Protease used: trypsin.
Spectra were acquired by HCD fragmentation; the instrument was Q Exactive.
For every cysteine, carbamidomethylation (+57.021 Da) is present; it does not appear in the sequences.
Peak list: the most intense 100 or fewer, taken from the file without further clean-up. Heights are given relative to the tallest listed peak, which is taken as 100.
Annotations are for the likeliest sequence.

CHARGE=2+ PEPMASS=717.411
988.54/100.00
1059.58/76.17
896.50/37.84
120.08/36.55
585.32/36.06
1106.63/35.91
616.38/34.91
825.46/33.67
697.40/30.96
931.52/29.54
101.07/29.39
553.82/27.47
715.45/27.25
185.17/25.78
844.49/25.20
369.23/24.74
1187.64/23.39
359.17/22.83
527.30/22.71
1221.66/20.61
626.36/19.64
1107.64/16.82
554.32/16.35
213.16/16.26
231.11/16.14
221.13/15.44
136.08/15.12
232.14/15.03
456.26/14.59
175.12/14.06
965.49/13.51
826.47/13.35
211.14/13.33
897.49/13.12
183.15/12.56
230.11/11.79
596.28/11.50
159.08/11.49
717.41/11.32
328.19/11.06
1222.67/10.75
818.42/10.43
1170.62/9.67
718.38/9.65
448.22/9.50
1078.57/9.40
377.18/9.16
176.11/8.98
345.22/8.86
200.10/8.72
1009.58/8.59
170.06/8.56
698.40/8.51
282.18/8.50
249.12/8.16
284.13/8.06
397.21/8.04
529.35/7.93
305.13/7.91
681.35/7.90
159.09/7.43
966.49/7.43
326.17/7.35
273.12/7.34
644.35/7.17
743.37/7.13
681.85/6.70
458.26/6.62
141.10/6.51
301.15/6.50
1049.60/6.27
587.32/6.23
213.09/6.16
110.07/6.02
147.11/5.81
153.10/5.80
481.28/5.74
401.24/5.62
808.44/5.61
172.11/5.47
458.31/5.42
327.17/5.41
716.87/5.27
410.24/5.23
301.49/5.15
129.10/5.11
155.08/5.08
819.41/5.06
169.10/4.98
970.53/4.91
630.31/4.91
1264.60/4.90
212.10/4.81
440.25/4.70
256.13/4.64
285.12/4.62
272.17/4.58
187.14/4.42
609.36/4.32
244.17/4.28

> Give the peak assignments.
175.12	y_1
272.17	y_2
369.23	y_3
456.26	y_4
527.30	y_5
626.36	y_6
697.40	y_7
825.46	y_8
896.50	y_9
1009.58	y_10
1106.63	y_11
553.82	y_11^2
1221.66	y_12
213.16	b_2
328.19	b_3
609.36	b_6
808.44	y_8-17
185.17	a_2
717.41	p^2
256.13	int(ASP)
282.18	int(PLA)
326.17	int(LDP)
397.21	int(DPLA)
410.24	int(PLAQ)
481.28	int(PLAQA)
101.07	Imm-Q
554.32	y_11^2 iso1
698.40	y_7 iso1
826.47	y_8 iso1
897.49	y_9 iso1
1107.64	y_11 iso1
1222.67	y_12 iso1

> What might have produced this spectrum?
VLDPLAQAVASPPR (confident, 99%)
Looks chimeric with: APDALFSSPPQFR/2 at m/z 716.86, with b_2 169.10, b_3 284.13, y_7 818.42, y_8 965.49, y_9 1078.57